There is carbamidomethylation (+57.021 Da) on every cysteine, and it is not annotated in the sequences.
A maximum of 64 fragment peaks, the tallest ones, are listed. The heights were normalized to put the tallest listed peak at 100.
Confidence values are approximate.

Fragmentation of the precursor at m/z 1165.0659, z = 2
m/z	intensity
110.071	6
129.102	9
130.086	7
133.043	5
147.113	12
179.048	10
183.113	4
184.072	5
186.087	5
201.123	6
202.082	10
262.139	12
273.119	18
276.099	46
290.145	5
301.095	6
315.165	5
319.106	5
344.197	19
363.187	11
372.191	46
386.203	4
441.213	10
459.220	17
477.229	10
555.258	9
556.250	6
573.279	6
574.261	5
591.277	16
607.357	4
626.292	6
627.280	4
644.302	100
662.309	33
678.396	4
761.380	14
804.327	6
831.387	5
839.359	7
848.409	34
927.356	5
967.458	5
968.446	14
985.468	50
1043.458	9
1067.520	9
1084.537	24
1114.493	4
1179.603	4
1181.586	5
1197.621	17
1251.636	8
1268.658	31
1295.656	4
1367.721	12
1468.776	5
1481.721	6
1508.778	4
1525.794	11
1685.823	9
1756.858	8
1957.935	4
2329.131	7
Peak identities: b6 = 644.302, y9 = 985.468, b3 = 372.191, y8 = 848.409, y6 = 662.309, y12 = 1268.658, y10 = 1084.537, a3 = 344.197, int. SNA = 273.119, y11 = 1197.621, b4 = 459.220, y5 = 591.277, y7 = 761.380, y9-NH3 = 968.446, y1 = 147.113, y2 = 262.139, y13 = 1367.721, y15 = 1525.794, y3 = 363.187, y4 = 477.229, b4-H2O = 441.213, int. SN = 202.082, y10-NH3 = 1067.520, y16 = 1685.823, b5-H2O = 555.258, y1-H2O = 129.102, b10-H2O = 1043.458, y12-NH3 = 1251.636, y17 = 1756.858, p = 2329.131, y1-NH3 = 130.086, int. CGT-H2O = 301.095, b14 = 1481.721, H immonium = 110.071, b6-H2O = 626.292, int. IS = 201.123, b7 = 804.327, y8-NH3 = 831.387, y14 = 1468.776, int. SN-H2O = 184.072, y9-H2O = 967.458, C(cam) immonium = 133.043, int. NA = 186.087, int. ISN = 315.165, int. CGT = 319.106, y19 = 1957.935, b6-NH3 = 627.280, int. IS-H2O = 183.113, int. ISNA = 386.203, y15-NH3 = 1508.778, y11-H2O = 1179.603, b11-H2O = 1114.493
Best candidate: [Gln->pyro-Glu]-QFISNACGTVALVHSVANNTDK (prob. 99%)
Modified residues: cyclisation to pyroglutamate on the N-terminus
Elemental formula: C99H157N29O34S
Monoisotopic mass: 2328.1168 Da
Bonds covered: 19 of 21
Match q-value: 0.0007
Precursor neutral mass: 2328.117 Da
Residues whose order the peaks leave open: Q1-I3

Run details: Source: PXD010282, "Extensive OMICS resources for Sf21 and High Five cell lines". Organisms in this study: Spodoptera frugiperda and Trichoplusia ni. The sample: strain: Sf21; material: cells; extract: tryptic peptides, high pH reversed-phase prefractionated; method: MaxQuant Andromeda peak list, HCD FTMS. enzyme=trypsin. Processing: isotope clusters collapsed and converted to charge 1; other peaks left as measured.